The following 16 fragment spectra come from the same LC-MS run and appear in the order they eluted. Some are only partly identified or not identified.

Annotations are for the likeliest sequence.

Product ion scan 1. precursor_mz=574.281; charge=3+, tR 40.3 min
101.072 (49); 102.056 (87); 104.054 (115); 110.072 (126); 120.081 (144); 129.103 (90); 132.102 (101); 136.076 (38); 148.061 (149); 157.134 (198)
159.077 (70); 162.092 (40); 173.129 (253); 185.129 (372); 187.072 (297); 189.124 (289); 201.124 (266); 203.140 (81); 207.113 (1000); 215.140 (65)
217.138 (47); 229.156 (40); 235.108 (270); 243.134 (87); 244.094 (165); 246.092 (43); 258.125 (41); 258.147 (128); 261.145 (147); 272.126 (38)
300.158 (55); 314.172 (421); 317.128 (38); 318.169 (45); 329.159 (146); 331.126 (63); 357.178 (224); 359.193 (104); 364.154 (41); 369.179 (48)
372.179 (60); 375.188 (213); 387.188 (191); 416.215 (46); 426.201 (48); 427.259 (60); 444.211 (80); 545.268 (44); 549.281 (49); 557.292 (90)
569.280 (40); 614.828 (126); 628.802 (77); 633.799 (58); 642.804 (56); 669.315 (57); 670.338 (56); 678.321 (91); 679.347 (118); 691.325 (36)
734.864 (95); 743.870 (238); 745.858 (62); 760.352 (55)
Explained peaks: 132.102 is y1 +L | 203.140 is y2 +A | 614.828 is y11++ | 679.347 is y12++ +E | 743.870 is y13++ +E | 545.268 is y14+++ +F | 235.108 is b2 +SF | 364.154 is b3 +E | 691.325 is b12++ | 185.129 is y2-H2O | 670.338 is y12-H2O++ | 734.864 is y13-H2O++ | 207.113 is a2 | 359.193 is TKE internal | 416.215 is EGTK internal | 102.056 is immonium E | 110.072 is immonium H | 120.081 is immonium F | 136.076 is immonium Y
Peptide: SFEEGTKERPYGHAL
How sure: 80%
Competing matches: anything else, 20%

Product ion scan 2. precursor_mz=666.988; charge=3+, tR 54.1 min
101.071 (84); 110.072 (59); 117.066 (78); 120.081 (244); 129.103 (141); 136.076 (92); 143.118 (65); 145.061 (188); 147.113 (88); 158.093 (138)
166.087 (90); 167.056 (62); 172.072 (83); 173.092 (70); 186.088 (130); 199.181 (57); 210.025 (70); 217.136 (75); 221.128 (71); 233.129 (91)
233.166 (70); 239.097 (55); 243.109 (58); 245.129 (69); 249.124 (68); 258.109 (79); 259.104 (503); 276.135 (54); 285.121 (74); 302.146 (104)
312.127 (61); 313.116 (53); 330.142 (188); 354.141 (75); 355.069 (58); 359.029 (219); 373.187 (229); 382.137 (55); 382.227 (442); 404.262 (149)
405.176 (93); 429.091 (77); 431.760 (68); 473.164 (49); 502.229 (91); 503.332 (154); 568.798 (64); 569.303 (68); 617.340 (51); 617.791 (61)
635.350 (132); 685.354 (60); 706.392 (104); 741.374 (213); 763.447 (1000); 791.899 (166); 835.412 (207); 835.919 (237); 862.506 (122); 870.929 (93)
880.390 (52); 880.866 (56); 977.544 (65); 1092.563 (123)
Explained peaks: 147.113 is y1 +K | 404.262 is y3 +TR | 503.332 is y4 +V | 763.447 is y6 +PY | 382.227 is y6++ | 431.760 is y7++ +V | 977.544 is y8 +D | 1092.563 is y9 +D | 741.374 is y13++ | 791.899 is y14++ +T | 835.412 is y15++ +S | 870.929 is y16++ +A | 145.061 is b2 +SG | 259.104 is b3 +N | 330.142 is b4 +A | 129.103 is y1-H2O | 312.127 is b4-H2O | 313.116 is b4-NH3 | 117.066 is a2 | 302.146 is a4 | 158.093 is NA-CO internal | 172.072 is GN internal | 186.088 is NA internal | 221.128 is TF-CO internal | 243.109 is GNA internal | 249.124 is TF internal | 617.340 is PYVTR internal | 101.071 is immonium Q | 120.081 is immonium F | 136.076 is immonium Y | 835.919 is y15++ iso1
Peptide: SGNASTFGGQDDVPYVTRK
How sure: 99%
Intensity explained: 66%

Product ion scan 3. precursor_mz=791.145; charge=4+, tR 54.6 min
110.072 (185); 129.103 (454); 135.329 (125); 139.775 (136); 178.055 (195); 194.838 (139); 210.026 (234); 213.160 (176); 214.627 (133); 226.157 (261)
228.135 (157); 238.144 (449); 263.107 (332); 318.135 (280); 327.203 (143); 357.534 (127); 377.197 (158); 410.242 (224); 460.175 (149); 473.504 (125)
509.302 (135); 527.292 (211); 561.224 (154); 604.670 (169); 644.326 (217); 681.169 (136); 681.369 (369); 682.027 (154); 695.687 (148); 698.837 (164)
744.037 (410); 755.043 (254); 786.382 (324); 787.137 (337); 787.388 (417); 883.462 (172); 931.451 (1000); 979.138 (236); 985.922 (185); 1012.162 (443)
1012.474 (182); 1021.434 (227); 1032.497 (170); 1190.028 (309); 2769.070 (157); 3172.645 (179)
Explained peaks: 931.451 is y9 | 1190.028 is y22++ | 979.138 is y27+++ | 226.157 is b2 +KP | 883.462 is b16++ | 744.037 is b20+++ | 786.382 is precursor-H2O++++ | 410.242 is PQLA internal | 110.072 is immonium H
Peptide: KPSIVEKPQLAEAMNEPTHEPETGSSPTR isolated at M+1
How sure: 45%
Competing matches: KPSIVEKPQLAEAMN(+0.98)EPTHEPETGSSPTR, 10%; anything else, 45%

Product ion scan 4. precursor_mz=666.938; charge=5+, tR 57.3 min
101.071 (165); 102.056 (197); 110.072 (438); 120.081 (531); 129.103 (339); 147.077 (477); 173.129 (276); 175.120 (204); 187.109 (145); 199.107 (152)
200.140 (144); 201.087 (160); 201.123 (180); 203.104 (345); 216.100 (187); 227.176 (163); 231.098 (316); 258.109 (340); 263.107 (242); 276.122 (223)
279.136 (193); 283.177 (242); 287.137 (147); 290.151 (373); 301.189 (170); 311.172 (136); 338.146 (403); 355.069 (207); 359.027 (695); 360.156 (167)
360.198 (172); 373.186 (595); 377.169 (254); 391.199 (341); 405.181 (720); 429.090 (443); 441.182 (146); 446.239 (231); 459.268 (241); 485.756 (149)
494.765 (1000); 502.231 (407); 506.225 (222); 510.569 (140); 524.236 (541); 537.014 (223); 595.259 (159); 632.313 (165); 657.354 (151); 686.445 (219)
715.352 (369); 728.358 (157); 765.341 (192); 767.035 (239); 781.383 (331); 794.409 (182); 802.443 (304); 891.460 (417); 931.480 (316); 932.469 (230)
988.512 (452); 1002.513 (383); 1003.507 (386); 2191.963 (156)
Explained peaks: 175.120 is y1 +R | 360.198 is y3 +GQ | 794.409 is y7 | 891.460 is y8 +P | 446.239 is y8++ | 988.512 is y9 +P | 494.765 is y9++ | 201.087 is b2 +AE | 338.146 is b3 +H | 715.352 is b20+++ | 781.383 is b22+++ +PT | 485.756 is y9-H2O++ | 932.469 is y17-H2O++ | 632.313 is b6-H2O | 101.071 is immonium Q | 102.056 is immonium E | 110.072 is immonium H | 120.081 is immonium F
Peptide: AEHLAQPHEALGHGDQRPAQPTPPSFSIGQR isolated at M+1
How sure: 90%
Intensity explained: 31%

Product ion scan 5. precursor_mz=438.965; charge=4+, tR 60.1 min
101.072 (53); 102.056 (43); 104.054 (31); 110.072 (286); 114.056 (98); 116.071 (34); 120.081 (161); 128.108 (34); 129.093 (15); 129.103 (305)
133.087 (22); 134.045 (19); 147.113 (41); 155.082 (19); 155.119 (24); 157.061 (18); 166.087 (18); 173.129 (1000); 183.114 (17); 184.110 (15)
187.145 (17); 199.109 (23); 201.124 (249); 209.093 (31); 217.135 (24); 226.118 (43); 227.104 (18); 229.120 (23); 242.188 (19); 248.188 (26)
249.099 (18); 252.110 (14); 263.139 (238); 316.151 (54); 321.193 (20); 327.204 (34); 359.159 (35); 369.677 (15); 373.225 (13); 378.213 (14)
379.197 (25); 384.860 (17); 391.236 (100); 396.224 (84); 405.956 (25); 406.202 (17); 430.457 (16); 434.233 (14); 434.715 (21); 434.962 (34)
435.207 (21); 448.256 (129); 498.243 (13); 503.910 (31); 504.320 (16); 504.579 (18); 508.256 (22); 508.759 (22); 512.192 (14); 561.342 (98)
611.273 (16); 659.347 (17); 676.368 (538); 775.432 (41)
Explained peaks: 166.087 is y1 +F | 263.139 is y2 +P | 391.236 is y3 +K | 504.320 is y4 +L | 321.193 is y5++ +H | 378.213 is y6++ +N | 508.256 is y8++ +ME | 384.860 is y9+++ +H | 503.910 is y12+++ +DLE | 359.159 is b3 +DKD | 369.677 is b6++ +LEH | 373.225 is y3-H2O | 226.118 is b2-H2O | 227.104 is b2-NH3 | 114.056 is b2-NH3++ | 434.715 is precursor-NH3++++ | 512.192 is HMEN internal | 102.056 is immonium E | 104.054 is immonium M | 110.072 is immonium H | 120.081 is immonium F | 434.962 is precursor-NH3++++ iso1 | 508.759 is y8++ iso1
Peptide: DKDLEHMENHLKPF
How sure: 99%
Intensity explained: 29%

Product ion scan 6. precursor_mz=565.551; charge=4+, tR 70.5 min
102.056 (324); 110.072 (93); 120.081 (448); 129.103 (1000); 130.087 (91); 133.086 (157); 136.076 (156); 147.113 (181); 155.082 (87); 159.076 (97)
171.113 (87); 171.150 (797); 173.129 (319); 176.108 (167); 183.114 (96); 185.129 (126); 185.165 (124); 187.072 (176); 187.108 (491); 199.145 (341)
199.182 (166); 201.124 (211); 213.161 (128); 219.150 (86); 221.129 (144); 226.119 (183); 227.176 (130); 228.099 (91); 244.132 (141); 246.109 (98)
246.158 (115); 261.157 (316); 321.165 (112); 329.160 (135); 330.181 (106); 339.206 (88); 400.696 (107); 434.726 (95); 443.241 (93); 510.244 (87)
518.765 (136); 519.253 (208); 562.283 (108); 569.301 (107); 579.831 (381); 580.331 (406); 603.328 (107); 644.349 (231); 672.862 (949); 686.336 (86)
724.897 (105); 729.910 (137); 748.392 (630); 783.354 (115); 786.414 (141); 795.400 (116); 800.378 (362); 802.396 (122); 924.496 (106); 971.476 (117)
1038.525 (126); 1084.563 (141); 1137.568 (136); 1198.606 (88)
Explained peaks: 147.113 is y1 +K | 261.157 is y2 +N | 579.831 is y10++ | 644.349 is y11++ +E | 672.862 is y12++ +G | 786.414 is y14++ +NL | 686.336 is b6 | 800.378 is b7 +N | 400.696 is b7++ | 129.103 is y1-H2O | 130.087 is y1-NH3 | 244.132 is y2-NH3 | 339.206 is b3-H2O | 783.354 is b7-NH3 | 102.056 is immonium E | 580.331 is y10++ iso1
Peptide: IKDAEENLGESEVREALLNK isolated at M+2
How sure: 90%
Intensity explained: 37%

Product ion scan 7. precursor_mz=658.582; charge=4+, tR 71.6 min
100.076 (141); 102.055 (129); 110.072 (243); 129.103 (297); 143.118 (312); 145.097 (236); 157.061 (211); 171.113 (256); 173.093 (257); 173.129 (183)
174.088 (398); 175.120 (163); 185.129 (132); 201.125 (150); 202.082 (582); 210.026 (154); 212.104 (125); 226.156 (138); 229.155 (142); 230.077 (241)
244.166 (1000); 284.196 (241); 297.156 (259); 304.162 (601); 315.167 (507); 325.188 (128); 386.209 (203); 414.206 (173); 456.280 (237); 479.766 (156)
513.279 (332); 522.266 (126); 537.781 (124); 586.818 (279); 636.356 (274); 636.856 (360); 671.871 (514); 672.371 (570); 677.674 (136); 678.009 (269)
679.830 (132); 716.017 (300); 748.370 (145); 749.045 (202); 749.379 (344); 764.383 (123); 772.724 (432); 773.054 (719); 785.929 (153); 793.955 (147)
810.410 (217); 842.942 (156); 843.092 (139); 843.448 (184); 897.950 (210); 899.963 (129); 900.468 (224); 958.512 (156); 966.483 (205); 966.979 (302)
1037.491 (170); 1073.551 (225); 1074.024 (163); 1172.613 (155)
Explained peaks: 244.166 is y2 +PK | 958.512 is y9 | 479.766 is y9++ | 679.830 is y13++ | 748.370 is y14++ +H | 897.950 is y17++ +AVE | 966.483 is y18++ +H | 677.674 is y19+++ +V | 716.017 is y20+++ +D | 749.045 is y21+++ +V | 772.724 is y22+++ +A | 810.410 is y23+++ +L | 202.082 is b2 +NS | 315.167 is b3 +L | 386.209 is b4 +A | 129.103 is y1-H2O | 226.156 is y2-H2O | 297.156 is b3-H2O | 174.088 is a2 | 284.196 is LAV internal | 102.055 is immonium E | 110.072 is immonium H | 678.009 is y19+++ iso1 | 749.379 is y21+++ iso1 | 773.054 is y22+++ iso1 | 966.979 is y18++ iso1
Peptide: NSLAVDVHAVEHGDVEEGLKSAEPK isolated at M+1
How sure: 90%
Intensity explained: 49%

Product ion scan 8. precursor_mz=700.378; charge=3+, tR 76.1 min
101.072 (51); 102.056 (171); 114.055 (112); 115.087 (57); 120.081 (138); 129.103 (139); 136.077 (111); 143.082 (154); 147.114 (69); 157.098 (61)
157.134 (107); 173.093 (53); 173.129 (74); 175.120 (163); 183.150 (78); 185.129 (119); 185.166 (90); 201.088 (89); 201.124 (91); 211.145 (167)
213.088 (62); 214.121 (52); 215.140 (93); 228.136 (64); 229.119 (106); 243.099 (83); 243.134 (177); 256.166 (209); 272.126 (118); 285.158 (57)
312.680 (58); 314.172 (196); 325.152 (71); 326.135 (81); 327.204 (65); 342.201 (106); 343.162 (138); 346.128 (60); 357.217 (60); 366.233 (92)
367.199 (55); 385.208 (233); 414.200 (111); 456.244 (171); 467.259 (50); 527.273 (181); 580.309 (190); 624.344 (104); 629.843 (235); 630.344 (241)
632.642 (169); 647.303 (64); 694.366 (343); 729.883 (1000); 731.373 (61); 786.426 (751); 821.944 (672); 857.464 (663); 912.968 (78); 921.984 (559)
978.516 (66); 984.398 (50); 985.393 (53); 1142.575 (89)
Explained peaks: 175.120 is y1 +R | 366.233 is y6++ | 467.259 is y8++ +SD | 580.309 is y10++ +PE | 629.843 is y11++ +V | 694.366 is y12++ +E | 729.883 is y13++ +A | 786.426 is y14++ +I | 821.944 is y15++ +A | 857.464 is y16++ +A | 921.984 is y17++ +E | 143.082 is b2 +AA | 256.166 is b3 +I | 385.208 is b4 +E | 456.244 is b5 +A | 1142.575 is y10-NH3 | 367.199 is b4-H2O | 115.087 is a2 | 357.217 is a4 | 157.134 is AI-CO internal | 173.093 is EA-CO internal | 173.129 is SI-CO internal | 185.129 is AI internal | 201.088 is EA internal | 201.124 is SI internal | 215.140 is IE-CO internal | 229.119 is EV internal | 243.134 is IE internal | 272.126 is EAA internal | 314.172 is AIE internal | 327.204 is AAIA internal | 102.056 is immonium E | 630.344 is y11++ iso1
Peptide: AAIEAAIAEVPESDRSSIIR isolated at M+1
How sure: 99%
Intensity explained: 73%

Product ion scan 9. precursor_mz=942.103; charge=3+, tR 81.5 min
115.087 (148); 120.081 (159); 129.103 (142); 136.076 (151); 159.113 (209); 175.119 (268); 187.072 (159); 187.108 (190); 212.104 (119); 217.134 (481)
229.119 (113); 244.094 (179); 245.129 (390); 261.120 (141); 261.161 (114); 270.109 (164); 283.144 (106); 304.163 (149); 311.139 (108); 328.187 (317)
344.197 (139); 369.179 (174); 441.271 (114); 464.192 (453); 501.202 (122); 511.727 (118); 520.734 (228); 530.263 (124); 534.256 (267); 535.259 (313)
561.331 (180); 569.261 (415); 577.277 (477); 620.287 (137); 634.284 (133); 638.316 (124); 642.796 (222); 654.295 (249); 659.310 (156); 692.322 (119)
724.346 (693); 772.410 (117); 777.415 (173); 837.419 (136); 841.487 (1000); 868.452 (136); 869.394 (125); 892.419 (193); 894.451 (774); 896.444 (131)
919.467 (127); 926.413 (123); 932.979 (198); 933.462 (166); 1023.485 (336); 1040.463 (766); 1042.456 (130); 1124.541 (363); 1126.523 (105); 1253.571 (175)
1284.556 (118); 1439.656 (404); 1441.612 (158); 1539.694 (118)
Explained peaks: 175.119 is y1 +R | 304.163 is y2 +E | 464.192 is y3 +C(+57.02) | 577.277 is y4 +L | 724.346 is y5 +F | 837.419 is y6 +L | 894.451 is y7 +G | 1023.485 is y8 +E | 1124.541 is y9 +T | 1253.571 is y10 +E | 1439.656 is y12 +GE | 187.108 is b2 +SV | 654.295 is b6 | 869.394 is b8 +SQ | 926.413 is b9 +G | 1040.463 is b10 +N | 520.734 is b10++ | 569.261 is b11++ +P | 1284.556 is b12 +F | 642.796 is b12++ | 692.322 is b13++ +V | 511.727 is b10-H2O++ | 634.284 is b12-NH3++ | 159.113 is a2 | 187.072 is GE internal | 212.104 is NP internal | 217.134 is PF-CO internal | 245.129 is PF internal | 261.161 is LF internal | 344.197 is PFV internal | 530.263 is PFVGE internal | 120.081 is immonium F
Peptide: SVAC(+57.02)HVSQGNPFVGEETEGLFLC(+57.02)ER isolated at M+2
How sure: 99%
Intensity explained: 60%

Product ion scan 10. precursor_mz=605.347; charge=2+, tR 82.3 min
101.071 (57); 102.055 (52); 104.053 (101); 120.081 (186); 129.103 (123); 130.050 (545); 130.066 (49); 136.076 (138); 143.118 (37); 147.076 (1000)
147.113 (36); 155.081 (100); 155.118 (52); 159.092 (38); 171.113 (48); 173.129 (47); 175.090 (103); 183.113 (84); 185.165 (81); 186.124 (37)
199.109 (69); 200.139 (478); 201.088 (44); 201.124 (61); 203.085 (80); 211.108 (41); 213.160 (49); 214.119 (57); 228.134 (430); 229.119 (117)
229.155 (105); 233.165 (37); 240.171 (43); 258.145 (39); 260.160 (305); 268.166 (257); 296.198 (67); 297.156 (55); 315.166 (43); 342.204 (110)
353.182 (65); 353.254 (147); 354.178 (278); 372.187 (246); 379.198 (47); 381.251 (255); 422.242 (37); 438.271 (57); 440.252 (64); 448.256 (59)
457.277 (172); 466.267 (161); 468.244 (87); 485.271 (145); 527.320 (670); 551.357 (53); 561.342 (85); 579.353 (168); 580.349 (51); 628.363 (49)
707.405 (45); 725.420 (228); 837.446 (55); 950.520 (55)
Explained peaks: 147.076 is y1 +Q | 260.160 is y2 +I | 527.320 is y5 +PGL | 628.363 is y6 +T | 725.420 is y7 +P | 228.134 is b2 +NL | 315.166 is b3 +S | 372.187 is b4 +G | 485.271 is b5 +I | 837.446 is b9 | 130.050 is y1-NH3 | 707.405 is y7-H2O | 211.108 is b2-NH3 | 297.156 is b3-H2O | 354.178 is b4-H2O | 468.244 is b5-NH3 | 200.139 is a2 | 457.277 is a5 | 143.118 is GI-CO internal | 155.081 is PG internal | 171.113 is GI internal | 173.129 is LS-CO internal | 183.113 is LS-H2O internal | 199.109 is PT internal | 201.124 is LS internal | 258.145 is LSG internal | 268.166 is GIP internal | 353.182 is PTPG internal | 381.251 is PGLI internal | 466.267 is PTPGL internal | 579.353 is PTPGLI internal | 101.071 is immonium Q
Peptide: NLSGIPTPGLIQ
How sure: 99%
Intensity explained: 73%

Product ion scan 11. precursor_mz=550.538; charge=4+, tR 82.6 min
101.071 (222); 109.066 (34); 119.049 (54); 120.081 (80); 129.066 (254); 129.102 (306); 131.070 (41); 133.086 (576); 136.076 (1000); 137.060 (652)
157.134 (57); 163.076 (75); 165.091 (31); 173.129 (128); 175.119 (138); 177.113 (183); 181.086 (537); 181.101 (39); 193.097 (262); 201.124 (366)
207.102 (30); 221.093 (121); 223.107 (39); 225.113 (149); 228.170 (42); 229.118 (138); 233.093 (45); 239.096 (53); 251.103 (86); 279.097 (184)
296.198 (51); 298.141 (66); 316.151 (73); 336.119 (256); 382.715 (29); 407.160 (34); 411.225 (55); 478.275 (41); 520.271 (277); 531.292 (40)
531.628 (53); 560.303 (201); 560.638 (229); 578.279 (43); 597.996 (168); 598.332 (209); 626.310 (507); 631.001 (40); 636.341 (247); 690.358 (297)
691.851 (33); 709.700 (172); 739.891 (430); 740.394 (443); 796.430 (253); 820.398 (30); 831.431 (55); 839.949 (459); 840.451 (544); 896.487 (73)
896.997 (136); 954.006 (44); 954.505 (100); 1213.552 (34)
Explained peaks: 175.119 is y1 +R | 478.275 is y4 +FGV | 520.271 is y8++ | 626.310 is y10++ +PD | 690.358 is y11++ +K | 739.891 is y12++ +V | 796.430 is y13++ +L | 531.292 is y13+++ | 839.949 is y14++ +S | 560.303 is y14+++ | 896.487 is y15++ +L | 597.996 is y15+++ | 954.006 is y16++ +D | 636.341 is y16+++ | 709.700 is y18+++ +GY | 129.066 is b2 +AG | 407.160 is b4 +YD | 831.431 is y14-NH3++ | 101.071 is a2 | 173.129 is LS-CO internal | 193.097 is GY-CO internal | 201.124 is LS internal | 221.093 is GY internal | 228.170 is VK internal | 229.118 is DL internal | 251.103 is YD-CO internal | 279.097 is YD internal | 298.141 is DLS-H2O internal | 316.151 is DLS internal | 336.119 is GYD internal | 120.081 is immonium F | 136.076 is immonium Y | 531.628 is y13+++ iso1 | 560.638 is y14+++ iso1 | 598.332 is y15+++ iso1 | 740.394 is y12++ iso1 | 840.451 is y14++ iso1 | 954.505 is y16++ iso1
Peptide: AGYDLSLVKPDFEREFGVR isolated at M+1
How sure: 99%
Intensity explained: 71%

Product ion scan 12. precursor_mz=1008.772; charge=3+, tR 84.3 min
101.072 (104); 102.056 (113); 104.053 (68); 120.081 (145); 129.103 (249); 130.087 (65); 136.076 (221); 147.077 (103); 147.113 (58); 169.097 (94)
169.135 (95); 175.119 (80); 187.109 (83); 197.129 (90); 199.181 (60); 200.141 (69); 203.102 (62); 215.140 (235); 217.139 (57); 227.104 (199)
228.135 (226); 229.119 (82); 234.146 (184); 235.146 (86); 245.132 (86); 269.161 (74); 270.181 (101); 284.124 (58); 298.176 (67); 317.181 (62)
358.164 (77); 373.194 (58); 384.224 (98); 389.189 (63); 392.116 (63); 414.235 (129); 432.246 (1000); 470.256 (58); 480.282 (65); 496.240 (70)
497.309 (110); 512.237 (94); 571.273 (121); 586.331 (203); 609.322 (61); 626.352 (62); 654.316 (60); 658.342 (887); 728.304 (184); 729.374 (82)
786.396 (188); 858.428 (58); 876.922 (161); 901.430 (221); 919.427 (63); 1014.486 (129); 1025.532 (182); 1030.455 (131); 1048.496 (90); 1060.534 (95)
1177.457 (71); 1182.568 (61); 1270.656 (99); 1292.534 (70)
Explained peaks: 147.113 is y1 +K | 234.146 is y2 +S | 432.246 is y4 +PT | 658.342 is y6 +PE | 729.374 is y7 +A | 786.396 is y8 +G | 901.430 is y9 +D | 1292.534 is y12 +DM(+15.99)E | 270.181 is b3 +GVI | 384.224 is b4 +N | 497.309 is b5 +L | 626.352 is b6 +E | 1014.486 is b9 +EC(+57.02)V | 130.087 is y1-NH3 | 317.181 is y3-H2O | 414.235 is y4-H2O | 480.282 is b5-NH3 | 609.322 is b6-NH3 | 129.103 is a2 | 169.097 is AP internal | 200.141 is IN-CO internal | 227.104 is PE internal | 228.135 is IN internal | 512.237 is PEPTS internal | 102.056 is immonium E | 104.053 is immonium M
Peptide: GVINLEEC(+57.02)VIEDASDSDM(+15.99)EDGAPEPTSK isolated at M+1
How sure: 99%
Intensity explained: 55%

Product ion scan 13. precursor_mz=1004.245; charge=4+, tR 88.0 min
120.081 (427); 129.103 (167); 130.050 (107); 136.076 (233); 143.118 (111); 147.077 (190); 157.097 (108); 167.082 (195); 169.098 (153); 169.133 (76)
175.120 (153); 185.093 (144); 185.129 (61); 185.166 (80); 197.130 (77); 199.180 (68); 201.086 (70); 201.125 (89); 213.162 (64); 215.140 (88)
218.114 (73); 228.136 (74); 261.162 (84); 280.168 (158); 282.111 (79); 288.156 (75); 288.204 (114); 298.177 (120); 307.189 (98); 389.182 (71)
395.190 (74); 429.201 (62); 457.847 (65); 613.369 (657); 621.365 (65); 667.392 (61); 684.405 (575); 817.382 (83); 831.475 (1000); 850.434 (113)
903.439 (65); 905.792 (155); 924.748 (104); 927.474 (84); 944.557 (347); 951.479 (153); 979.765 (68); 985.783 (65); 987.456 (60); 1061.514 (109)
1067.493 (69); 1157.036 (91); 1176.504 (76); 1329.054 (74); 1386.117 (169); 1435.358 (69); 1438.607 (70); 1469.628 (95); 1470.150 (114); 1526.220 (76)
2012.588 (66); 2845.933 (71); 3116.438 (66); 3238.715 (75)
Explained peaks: 175.120 is y1 +R | 288.204 is y2 +L | 613.369 is y5 +PVE | 307.189 is y5++ | 684.405 is y6 +A | 831.475 is y7 +F | 944.557 is y8 +L | 621.365 is y11++ +PSL | 1157.036 is b23++ | 1386.117 is b27++ | 985.783 is b29+++ +PS | 389.182 is b4-H2O | 157.097 is PS-CO internal | 167.082 is PS-H2O internal | 169.098 is AP internal | 169.133 is PV-CO internal | 185.093 is PS internal | 197.130 is PV internal | 201.125 is SL internal | 215.140 is IT internal | 261.162 is LF internal | 280.168 is PSL-H2O internal | 298.177 is PSL internal | 120.081 is immonium F
Peptide: FGTTEDEGTSKGEVSADGITKSDLTEDPSLLFAPVELR isolated at M+2
How sure: 90%
Intensity explained: 59%

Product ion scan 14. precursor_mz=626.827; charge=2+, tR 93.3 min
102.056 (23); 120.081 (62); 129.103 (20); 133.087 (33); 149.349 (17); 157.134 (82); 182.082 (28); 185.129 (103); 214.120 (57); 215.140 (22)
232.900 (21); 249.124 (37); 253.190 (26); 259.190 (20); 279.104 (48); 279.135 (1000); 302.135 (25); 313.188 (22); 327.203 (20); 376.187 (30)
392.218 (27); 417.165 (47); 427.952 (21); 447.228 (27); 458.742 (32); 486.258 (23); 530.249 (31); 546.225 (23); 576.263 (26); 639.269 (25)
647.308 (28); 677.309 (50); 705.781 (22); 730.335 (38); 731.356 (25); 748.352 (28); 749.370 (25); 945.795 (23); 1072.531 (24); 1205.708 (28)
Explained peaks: 182.082 is y1 +Y | 279.135 is y2 +P | 392.218 is y3 +L | 185.129 is b2 +AL | 157.134 is a2 | 215.140 is IT internal | 302.135 is TAE internal | 376.187 is DFL internal | 417.165 is TAED internal | 102.056 is immonium E | 120.081 is immonium F
Peptide: ALITAEDFLPY
How sure: 30%
Competing matches: anything else, 70%

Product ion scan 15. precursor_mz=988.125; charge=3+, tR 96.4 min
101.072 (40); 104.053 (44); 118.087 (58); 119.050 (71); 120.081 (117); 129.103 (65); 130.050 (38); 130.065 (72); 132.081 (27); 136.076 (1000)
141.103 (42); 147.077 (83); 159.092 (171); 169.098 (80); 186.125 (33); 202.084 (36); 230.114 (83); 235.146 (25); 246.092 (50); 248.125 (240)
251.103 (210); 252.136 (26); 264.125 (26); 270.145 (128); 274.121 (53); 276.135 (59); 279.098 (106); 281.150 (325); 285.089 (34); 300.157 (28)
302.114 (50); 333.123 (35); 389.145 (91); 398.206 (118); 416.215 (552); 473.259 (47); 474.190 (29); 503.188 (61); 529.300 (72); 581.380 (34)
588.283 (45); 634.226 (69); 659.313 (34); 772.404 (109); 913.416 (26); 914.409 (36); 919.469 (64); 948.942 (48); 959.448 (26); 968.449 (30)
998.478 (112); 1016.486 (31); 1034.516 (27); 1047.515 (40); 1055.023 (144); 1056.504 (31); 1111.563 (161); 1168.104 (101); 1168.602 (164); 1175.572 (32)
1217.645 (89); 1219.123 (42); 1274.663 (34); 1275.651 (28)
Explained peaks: 118.087 is y1 +V | 281.150 is y2 +Y | 186.125 is b2 +GK | 473.259 is b5 +GMV | 588.283 is b6 +D | 659.313 is b7 +A | 772.404 is b8 +L | 919.469 is b9 +F | 1047.515 is b10 +Q | 1175.572 is b12 +GA | 968.449 is b20++ | 169.098 is b2-NH3 | 959.448 is b20-H2O++ | 1016.486 is b21-NH3++ | 230.114 is GAT internal | 246.092 is GMG internal | 300.157 is DAL internal | 333.123 is MNS internal | 389.145 is SWD internal | 503.188 is NSWD internal | 101.072 is immonium Q | 104.053 is immonium M | 120.081 is immonium F | 136.076 is immonium Y | 159.092 is immonium W
Peptide: GKGMVDALFQGATGMGTQNAIMNSWDYV
How sure: 90%
Intensity explained: 45%

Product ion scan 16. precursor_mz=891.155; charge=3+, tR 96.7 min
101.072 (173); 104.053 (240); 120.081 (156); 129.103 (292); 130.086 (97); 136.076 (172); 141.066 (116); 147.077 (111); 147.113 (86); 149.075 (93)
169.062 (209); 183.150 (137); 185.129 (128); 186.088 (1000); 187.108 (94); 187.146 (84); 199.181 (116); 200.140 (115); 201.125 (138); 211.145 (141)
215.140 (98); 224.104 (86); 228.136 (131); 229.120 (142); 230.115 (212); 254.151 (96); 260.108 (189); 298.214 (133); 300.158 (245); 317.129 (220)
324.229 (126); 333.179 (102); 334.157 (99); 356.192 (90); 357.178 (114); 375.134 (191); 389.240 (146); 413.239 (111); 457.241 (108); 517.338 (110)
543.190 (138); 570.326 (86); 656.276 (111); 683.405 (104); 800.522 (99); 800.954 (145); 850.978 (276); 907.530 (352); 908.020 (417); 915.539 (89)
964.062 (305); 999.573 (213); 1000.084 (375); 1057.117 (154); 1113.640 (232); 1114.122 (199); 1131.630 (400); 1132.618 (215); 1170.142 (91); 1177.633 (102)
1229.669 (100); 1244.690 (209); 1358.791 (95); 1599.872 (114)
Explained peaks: 147.113 is y1 +K | 389.240 is y3 +LE | 517.338 is y4 +K | 800.522 is y7 +LGL | 915.539 is y8 +D | 1131.630 is y10 +SE | 850.978 is y16++ | 907.530 is y17++ +L | 964.062 is y18++ +I | 999.573 is y19++ +A | 1113.640 is y21++ +DL | 186.088 is b2 +AN | 317.129 is b3 +M | 129.103 is y1-H2O | 130.086 is y1-NH3 | 169.062 is b2-NH3 | 543.190 is b5-NH3 | 656.276 is b6-NH3 | 1132.618 is b22-H2O++ | 185.129 is LA internal | 187.146 is LT-CO internal | 201.125 is IS internal | 215.140 is LT internal | 229.120 is DL internal | 260.108 is MQ internal | 298.214 is LAI internal | 300.158 is DLA internal | 356.192 is GGQL internal | 357.178 is QDL internal | 375.134 is MQD internal | 413.239 is DLAI internal | 101.072 is immonium Q | 104.053 is immonium M
Peptide: ANMQDLAILTGGQLISEDLGLKLEK isolated at M+1
How sure: 98%
Intensity explained: 60%

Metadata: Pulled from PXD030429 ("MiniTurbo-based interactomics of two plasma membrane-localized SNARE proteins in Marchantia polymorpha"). Taxon: Marchantia polymorpha. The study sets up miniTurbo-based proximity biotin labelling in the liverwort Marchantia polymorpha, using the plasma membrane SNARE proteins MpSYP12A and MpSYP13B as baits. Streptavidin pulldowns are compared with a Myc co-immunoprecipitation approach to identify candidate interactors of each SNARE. enzyme=trypsin. Fragmentation by HCD; spectra measured on Q Exactive.